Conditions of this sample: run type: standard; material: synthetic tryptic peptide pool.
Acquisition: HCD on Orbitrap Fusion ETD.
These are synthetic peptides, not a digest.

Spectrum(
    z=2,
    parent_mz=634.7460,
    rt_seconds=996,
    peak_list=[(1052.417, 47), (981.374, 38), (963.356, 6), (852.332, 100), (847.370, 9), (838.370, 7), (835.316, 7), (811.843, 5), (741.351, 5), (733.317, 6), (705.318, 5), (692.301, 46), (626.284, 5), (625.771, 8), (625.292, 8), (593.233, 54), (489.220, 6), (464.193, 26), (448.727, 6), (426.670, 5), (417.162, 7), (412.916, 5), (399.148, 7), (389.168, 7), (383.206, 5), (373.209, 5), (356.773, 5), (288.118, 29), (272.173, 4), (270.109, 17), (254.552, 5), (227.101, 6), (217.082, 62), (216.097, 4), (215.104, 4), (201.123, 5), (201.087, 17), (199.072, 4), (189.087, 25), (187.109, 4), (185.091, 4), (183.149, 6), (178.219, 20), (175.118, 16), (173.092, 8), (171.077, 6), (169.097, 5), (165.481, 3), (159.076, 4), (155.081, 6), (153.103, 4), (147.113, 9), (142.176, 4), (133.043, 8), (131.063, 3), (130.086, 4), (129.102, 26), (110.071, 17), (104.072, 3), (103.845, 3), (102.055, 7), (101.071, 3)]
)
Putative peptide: TDAEC(+57.02)VEC(+57.02)ER 0.99
Modified residues: carbamidomethylation on C5 and carbamidomethylation on C8
Molecular formula: C47H77N15O22S2
Calculated monoisotopic mass: 1267.4809 Da
Mass error: -2.7 ppm
Matched intensity: 68%
Peptide ends: one end was not made by the enzyme
Stretches of unproven order: T1-D2, C8-E9
Fragment matches:
| m/z | ion |
|---|---|
| 102.055 | imm(E) |
| 133.043 | imm(C(cam)) |
| 173.092 | internal AE-CO |
| 175.118 | y1 |
| 189.087 | a2 |
| 199.072 | b2-H2O |
| 201.087 | internal AE |
| 217.082 | b2 |
| 270.109 | b3-H2O |
| 288.118 | b3 |
| 389.168 | a4 |
| 399.148 | b4-H2O |
| 417.162 | b4 |
| 426.670 | y6++ |
| 464.193 | y3 |
| 593.233 | y4 |
| 692.301 | y5 |
| 852.332 | y6 |
| 963.356 | y7-H2O |
| 981.374 | y7 |
| 1052.417 | y8 |